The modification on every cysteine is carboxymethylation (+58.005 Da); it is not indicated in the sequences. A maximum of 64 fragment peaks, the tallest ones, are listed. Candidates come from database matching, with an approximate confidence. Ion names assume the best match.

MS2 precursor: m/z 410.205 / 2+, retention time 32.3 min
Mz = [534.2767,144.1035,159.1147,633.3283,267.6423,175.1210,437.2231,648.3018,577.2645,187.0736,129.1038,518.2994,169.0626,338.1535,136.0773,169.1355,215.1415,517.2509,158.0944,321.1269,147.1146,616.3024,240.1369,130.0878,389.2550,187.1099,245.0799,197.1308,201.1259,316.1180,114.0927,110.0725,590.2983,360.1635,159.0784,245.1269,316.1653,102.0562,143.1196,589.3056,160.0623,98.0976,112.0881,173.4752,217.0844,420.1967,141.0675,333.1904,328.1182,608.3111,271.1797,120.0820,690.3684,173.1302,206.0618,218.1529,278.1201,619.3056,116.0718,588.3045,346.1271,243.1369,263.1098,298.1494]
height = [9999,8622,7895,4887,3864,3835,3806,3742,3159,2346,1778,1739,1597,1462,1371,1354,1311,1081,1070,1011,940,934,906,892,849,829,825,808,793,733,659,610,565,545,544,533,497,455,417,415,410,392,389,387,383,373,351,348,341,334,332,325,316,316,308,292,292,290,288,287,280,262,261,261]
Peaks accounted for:
102.0562,a1+
112.0881,Imm-R-NH3
158.0944,y1-NH3+
159.0784,a2+
169.0626,b2-H2O+
169.1355,internal VP-CO
175.1210,y1+
187.0736,b2+
197.1308,internal VP
263.1098,internal VM(diox)
267.6423,y4++
321.1269,y2-NH3+
338.1535,y2+
360.1635,internal PVM(diox)
420.1967,y3-NH3+
437.2231,y3+
517.2509,y4-NH3+
534.2767,y4+
690.3684,y6+
Suggested sequence: EGVPVM(diox)R
Match probability: 90%
Modified residues: dioxidation on M6
Formula: C33H58N10O12S
Backbone bonds with an ion: 6 of 6
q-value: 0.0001
Precursor neutral mass: 818.395 Da
Stretches of unproven order: none

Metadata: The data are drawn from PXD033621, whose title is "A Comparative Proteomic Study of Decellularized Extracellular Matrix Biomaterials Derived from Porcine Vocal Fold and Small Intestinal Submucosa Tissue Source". This sample is of Sus scrofa origin. The sample: material: small intestinal submucosa; treatment: decellularized (commercial). The proteins had been digested by trypsin. Spectra were acquired on Orbitrap Fusion.